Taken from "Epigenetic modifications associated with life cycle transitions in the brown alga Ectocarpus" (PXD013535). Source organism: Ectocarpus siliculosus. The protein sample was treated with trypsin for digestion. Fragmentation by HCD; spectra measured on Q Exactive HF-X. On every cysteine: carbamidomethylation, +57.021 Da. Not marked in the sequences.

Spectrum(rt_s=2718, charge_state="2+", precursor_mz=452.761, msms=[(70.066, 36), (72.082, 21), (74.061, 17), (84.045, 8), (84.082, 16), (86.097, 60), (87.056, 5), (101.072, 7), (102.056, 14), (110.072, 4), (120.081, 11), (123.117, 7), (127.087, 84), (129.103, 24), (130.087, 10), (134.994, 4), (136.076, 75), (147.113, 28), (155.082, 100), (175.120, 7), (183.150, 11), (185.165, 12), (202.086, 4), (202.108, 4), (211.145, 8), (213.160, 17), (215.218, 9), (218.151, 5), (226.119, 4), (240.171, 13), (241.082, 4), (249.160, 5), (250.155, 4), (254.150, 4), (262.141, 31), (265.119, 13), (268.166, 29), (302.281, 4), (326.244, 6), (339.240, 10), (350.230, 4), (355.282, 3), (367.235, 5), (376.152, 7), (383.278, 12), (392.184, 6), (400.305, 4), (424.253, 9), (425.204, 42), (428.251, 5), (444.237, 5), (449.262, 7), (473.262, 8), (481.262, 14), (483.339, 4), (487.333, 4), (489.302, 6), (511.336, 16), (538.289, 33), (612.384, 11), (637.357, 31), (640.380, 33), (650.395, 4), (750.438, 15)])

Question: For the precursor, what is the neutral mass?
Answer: 903.507 Da, found by subtracting 1.00728 from the m/z and multiplying the difference by 2.

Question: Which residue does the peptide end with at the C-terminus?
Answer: Residue: lysine (K).

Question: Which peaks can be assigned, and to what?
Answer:
ion	m/z
Imm-P	70.066
Imm-V	72.082
Imm-K-NH3	84.082
Imm-L/I	86.097
a2	127.087
y1-H2O	129.103
y1-NH3	130.087
Imm-Y	136.076
y1	147.113
b2	155.082
internal PL-CO	183.150
internal LV-CO	185.165
internal PL	211.145
internal LV	213.160
a3	240.171
b3-H2O	250.155
y2	262.141
b3	268.166
internal LVI	326.244
a4	339.240
b4	367.235
internal IYD	392.184
y7++	424.253
y3	425.204
y4	538.289
y5	637.357
y6	750.438

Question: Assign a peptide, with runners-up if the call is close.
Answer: GPLVIYDK
ID confidence: 99%

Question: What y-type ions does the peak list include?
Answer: y1, y2, y3, y4, y5, y6 and y7.

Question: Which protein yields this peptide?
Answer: Large ribosomal subunit protein uL4 C-terminal domain-containing protein (Esi_0454_0002, D7G1N6), residues 204 to 211.

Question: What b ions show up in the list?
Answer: b2, b3 and b4.